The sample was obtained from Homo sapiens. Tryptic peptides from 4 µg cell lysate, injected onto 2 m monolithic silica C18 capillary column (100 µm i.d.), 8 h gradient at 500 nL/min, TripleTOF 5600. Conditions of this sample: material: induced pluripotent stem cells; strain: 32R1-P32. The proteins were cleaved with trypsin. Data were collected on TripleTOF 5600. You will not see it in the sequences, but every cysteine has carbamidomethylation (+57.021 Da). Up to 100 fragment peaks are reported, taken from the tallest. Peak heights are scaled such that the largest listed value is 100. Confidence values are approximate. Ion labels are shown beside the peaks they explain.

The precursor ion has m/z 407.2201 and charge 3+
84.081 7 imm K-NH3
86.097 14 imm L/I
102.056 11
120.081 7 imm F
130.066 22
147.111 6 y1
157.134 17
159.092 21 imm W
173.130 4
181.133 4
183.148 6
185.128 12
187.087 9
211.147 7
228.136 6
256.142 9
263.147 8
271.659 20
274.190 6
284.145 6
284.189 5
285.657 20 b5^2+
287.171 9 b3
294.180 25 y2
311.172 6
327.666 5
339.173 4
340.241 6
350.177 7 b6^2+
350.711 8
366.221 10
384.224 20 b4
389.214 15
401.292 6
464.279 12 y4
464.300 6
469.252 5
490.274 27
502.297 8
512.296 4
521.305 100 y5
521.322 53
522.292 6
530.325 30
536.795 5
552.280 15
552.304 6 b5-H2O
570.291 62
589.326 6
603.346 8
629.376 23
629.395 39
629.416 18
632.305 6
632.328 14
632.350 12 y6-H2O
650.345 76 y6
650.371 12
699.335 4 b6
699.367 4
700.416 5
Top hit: KGTPWEGGLFK - 0.99
Mods: none
Formula: C58H86N14O15
Precursor error: -1.0 ppm
Explained intensity: 38%
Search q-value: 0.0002
Protein: SUMO-conjugating enzyme UBC9 (UBE2I, P63279)
Taxon: Homo sapiens
Measured neutral mass: 1218.638 Da
Stretches of unproven order: K1-T3, G8-L9